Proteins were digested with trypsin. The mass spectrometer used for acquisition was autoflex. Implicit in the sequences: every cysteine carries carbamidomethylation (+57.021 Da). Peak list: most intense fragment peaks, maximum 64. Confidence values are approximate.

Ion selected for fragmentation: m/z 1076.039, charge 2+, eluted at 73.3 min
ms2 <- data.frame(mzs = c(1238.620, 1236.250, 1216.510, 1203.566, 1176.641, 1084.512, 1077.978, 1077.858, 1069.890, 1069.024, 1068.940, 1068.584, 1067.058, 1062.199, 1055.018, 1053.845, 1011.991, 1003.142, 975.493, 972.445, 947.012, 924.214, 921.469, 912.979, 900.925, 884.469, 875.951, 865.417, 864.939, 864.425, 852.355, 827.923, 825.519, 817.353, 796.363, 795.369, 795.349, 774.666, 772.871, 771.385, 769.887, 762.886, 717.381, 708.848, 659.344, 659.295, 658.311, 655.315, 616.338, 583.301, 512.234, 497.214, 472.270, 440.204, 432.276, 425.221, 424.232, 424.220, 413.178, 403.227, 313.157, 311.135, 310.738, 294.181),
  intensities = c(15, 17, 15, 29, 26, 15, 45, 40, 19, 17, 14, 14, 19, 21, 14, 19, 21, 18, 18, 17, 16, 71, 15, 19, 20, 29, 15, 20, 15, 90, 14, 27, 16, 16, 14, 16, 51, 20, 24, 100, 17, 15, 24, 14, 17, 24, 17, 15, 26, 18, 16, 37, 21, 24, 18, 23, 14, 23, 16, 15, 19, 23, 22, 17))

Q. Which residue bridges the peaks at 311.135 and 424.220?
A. The two peaks differ by 113.085; this matches leucine or isoleucine (L/I), residue mass 113.084.

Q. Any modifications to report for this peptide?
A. Modifications to report: none.

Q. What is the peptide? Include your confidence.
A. YFLWPLQHGTLHFCGFK (prob. 0.99)

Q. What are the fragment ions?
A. 294.181 y2 | 311.135 b2 | 424.220 b3 | 658.311 y5 | 762.886 y13-NH3(2+) | 771.385 y13(2+) | 795.369 y6 | 864.425 y14(2+) | 900.925 b14(2+) | 1203.566 y10

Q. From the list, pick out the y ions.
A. y2, y5, y6, y10, y13 and y14.

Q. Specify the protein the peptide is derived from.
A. Ribosyldihydronicotinamide dehydrogenase [quinone] (NQO2, P16083), residues 167 to 183.

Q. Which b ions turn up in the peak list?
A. b2, b3 and b14.

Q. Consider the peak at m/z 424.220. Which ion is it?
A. Assignment for m/z 424.220: b3, i.e. the first 3 residues (YFL), charge 1+.